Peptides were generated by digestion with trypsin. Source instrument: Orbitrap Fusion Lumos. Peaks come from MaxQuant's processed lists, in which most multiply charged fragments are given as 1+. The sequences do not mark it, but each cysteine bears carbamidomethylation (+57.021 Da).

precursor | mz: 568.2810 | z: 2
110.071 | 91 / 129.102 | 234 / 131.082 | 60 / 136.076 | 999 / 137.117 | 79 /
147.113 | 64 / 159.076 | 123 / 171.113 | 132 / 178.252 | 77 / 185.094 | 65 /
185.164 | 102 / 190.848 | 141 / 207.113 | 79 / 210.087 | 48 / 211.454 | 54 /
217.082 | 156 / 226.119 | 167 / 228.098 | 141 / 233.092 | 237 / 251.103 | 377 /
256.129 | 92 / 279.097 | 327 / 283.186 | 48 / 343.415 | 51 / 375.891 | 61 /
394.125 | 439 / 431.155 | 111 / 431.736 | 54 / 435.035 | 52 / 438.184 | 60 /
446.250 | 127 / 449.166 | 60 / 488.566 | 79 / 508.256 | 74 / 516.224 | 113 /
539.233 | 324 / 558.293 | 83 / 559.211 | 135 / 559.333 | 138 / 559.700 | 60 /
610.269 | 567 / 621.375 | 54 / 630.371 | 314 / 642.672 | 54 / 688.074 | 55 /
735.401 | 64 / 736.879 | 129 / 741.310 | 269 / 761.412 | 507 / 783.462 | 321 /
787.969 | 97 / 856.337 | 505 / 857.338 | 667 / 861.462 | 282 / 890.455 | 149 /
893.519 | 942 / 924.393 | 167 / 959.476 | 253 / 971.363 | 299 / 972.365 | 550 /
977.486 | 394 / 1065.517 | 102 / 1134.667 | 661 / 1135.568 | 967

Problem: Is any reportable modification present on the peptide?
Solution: Yes. Modification entry: a heavy SILAC label on K10.

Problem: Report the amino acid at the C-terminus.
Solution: It is lysine (K).

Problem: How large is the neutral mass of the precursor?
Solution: Multiplying (m/z − 1.00728) by 2 gives a neutral mass of 1134.547 Da.

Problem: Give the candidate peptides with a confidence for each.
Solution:
- ASSEMALYQK[+8.0142] - very strong, 99%

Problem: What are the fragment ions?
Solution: 131.082: a2; 136.076: imm(Y); 137.117: y1-H2O; 159.076: b2; 228.098: b3-H2O; 283.186: y2; 446.250: y3; 559.333: y4; 630.371: y5; 761.412: y6; 890.455: y7; 959.476: y8-H2O; 977.486: y8